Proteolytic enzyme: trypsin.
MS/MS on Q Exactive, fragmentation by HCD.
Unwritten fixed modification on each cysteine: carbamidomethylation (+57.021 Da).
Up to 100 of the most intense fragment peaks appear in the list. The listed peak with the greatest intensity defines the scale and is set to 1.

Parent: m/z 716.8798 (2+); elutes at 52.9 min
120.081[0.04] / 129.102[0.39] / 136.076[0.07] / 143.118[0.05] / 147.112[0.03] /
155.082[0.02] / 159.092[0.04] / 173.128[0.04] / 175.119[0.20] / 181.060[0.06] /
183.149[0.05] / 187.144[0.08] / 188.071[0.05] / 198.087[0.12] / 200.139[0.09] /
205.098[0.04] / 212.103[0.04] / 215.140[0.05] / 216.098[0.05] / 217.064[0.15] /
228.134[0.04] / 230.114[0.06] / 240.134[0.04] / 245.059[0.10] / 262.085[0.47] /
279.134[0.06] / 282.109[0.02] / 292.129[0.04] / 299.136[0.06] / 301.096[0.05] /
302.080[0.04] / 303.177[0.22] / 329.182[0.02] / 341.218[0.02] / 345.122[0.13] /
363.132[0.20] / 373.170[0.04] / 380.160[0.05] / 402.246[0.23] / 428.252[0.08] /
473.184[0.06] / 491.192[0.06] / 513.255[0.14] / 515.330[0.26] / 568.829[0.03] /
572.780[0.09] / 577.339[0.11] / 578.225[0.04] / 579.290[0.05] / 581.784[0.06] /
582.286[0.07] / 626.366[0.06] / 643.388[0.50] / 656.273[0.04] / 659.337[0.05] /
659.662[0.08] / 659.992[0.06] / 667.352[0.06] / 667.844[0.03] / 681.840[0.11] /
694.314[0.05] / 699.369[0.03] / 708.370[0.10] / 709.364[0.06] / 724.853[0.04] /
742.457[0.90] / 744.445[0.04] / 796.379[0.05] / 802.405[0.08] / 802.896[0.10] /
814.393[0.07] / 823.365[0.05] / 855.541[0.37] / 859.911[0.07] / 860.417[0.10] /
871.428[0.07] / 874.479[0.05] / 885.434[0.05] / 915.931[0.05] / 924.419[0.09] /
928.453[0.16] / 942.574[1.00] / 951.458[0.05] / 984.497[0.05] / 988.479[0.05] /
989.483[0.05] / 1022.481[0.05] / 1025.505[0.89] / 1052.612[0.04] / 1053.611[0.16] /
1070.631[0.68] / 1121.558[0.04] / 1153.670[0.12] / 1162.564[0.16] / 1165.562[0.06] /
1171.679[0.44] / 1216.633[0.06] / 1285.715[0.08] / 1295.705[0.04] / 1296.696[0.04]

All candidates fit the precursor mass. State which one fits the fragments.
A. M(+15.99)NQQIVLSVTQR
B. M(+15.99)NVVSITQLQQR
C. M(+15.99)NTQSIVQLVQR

C, that is, M(+15.99)NTQSIVQLVQR. Matched ions (b and y): 5 for A, 5 for B and 15 for C.

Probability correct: 99%
Marked peaks: y1 at 175.119, y2 at 303.177, y3 at 402.246, y4 at 515.330, y5 at 643.388, y6 at 742.457, y7 at 855.541, y8 at 942.574, y9 at 1070.631, y10 at 1171.679, y11 at 1285.715, b2 at 262.085, b3 at 363.132, b4 at 491.192, b5 at 578.225, y5-NH3 at 626.366, y9-H2O at 1052.612, y9-NH3 at 1053.611, y10-H2O at 1153.670, y10-H2O++ at 577.339, b2-CH4SO at 198.087, b2-NH3 at 245.059, b3-CH4SO at 299.136, b3-H2O at 345.122, b4-H2O at 473.184, prec-NH3++ at 708.370, int(VQ-CO) at 200.139, int(TQ-H2O) at 212.103, int(NT) at 216.098, int(VQ) at 228.134, int(TQ) at 230.114, int(QSI) at 329.182, int(IVQ) at 341.218, int(QSIV) at 428.252